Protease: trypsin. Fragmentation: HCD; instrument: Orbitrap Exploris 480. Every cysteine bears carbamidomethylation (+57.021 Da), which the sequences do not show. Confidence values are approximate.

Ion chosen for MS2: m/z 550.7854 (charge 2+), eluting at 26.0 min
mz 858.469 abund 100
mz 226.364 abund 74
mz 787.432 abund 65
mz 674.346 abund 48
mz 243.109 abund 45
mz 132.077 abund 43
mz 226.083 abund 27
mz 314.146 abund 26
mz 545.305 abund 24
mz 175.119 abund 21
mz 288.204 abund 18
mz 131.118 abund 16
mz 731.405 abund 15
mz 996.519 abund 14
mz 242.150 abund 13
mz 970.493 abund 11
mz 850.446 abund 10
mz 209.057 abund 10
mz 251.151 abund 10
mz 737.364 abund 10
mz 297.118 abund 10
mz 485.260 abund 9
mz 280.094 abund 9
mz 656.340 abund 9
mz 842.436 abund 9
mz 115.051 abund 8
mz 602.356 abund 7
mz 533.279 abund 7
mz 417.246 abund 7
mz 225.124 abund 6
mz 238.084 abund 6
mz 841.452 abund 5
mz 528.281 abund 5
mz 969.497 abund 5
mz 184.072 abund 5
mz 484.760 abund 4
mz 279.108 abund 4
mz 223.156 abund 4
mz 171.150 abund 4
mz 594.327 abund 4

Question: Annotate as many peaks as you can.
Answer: 175.119 y1, 226.083 b2-NH3, 243.109 b2, 288.204 y2, 297.118 b3-NH3, 314.146 b3, 417.246 y3, 484.760 y8-H2O++, 528.281 y4-NH3, 545.305 y4, 656.340 y5-H2O, 674.346 y5, 787.432 y6, 858.469 y7, 969.497 y8-NH3

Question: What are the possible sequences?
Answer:
1. NQALEQELR	90%